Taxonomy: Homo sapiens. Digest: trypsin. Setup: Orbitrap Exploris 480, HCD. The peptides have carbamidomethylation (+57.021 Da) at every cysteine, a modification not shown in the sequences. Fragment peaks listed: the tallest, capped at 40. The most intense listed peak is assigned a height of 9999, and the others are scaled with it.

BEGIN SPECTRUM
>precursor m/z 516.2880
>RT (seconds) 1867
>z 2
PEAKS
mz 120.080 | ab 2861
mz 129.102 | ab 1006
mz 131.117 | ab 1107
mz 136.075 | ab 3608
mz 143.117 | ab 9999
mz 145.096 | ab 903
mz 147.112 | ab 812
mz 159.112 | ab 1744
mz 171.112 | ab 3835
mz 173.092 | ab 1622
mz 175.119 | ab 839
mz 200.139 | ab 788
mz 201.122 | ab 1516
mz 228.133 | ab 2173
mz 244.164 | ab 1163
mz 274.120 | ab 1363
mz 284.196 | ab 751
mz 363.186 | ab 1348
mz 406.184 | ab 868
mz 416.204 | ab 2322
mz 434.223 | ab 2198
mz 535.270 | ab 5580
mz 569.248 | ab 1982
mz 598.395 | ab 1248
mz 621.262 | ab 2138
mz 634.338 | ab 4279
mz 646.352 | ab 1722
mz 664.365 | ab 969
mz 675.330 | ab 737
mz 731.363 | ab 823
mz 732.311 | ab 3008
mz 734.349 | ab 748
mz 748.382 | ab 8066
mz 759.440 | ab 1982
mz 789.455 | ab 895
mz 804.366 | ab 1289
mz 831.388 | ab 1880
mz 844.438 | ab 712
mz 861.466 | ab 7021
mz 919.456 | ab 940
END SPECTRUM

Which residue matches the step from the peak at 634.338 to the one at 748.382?
Observed 114.044, residue mass 114.043, matched to asparagine (N).

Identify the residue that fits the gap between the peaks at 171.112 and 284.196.
Peak-to-peak difference 113.084; matches leucine or isoleucine (L/I), residue mass 113.084.

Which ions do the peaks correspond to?
147.11: y1+; 363.19: y3+; 434.22: y4+; 535.27: y5+; 634.34: y6+; 748.38: y7+; 861.47: y8+; 171.11: b2+; 284.20: b3+; 129.10: y1-H2O+; 844.44: y8-NH3+; 143.12: a2+; 145.10: internal-TA-CO; 173.09: internal-TA; 200.14: internal-LN-CO; 201.12: internal-VT; 228.13: internal-LN

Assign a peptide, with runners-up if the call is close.
GILNVTATDK
Estimated confidence: firm

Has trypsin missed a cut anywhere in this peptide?
No missed cleavages.

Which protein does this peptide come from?
Heat shock 70 kDa protein 1-like (HSPA1L, P34931), residues 486 to 495 (other genes whose proteins hold it: 1).

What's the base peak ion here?
The annotation at m/z 143.117 is a2+, which stands for the first 2 residues (GI), charge 1+, minus CO.